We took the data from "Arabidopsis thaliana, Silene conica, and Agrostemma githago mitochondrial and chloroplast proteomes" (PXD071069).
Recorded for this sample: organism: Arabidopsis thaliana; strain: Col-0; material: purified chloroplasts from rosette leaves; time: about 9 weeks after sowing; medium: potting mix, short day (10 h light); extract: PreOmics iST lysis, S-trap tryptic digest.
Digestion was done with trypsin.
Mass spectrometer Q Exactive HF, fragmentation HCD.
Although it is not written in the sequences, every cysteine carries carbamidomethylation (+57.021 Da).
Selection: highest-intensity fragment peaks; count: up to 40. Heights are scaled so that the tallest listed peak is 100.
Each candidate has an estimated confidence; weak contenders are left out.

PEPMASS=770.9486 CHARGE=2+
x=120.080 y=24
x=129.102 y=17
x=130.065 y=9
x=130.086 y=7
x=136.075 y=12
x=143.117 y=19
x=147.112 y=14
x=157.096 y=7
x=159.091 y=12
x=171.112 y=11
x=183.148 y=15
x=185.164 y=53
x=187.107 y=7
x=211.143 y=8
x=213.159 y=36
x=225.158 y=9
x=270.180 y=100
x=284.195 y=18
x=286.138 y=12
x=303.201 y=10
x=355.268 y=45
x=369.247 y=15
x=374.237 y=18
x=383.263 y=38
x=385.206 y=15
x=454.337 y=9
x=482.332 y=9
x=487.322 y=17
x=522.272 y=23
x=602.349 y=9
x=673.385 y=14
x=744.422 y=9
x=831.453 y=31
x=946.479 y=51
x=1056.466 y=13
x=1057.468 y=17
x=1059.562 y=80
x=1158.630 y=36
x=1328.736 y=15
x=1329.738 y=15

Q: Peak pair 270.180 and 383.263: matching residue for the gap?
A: The observed gap, 113.083, agrees with the residue mass of leucine or isoleucine (L/I), 113.084.

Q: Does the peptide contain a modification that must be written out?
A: Negative.

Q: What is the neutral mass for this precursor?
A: The expression (m/z − 1.00728) × 2 evaluates to 1539.883 Da.

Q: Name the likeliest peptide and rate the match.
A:
* VLGLVLDSAADIAGVK (0.99)

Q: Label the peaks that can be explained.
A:
* 129.102 = y_1-18
* 130.086 = y_1-17
* 143.117 = int LG-28
* 147.112 = y_1
* 157.096 = int GV
* 171.112 = int LG
* 185.164 = a_2
* 213.159 = b_2
* 270.180 = b_3
* 284.195 = int LGL
* 303.201 = y_3
* 355.268 = a_4
* 374.237 = y_4
* 383.263 = b_4
* 454.337 = a_5
* 482.332 = b_5
* 487.322 = y_5
* 602.349 = y_6
* 673.385 = y_7
* 744.422 = y_8
* 831.453 = y_9
* 946.479 = y_10
* 1059.562 = y_11
* 1158.630 = y_12
* 1328.736 = y_14
* 1329.738 = y_14 13C

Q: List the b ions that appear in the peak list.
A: b2, b3, b4 and b5.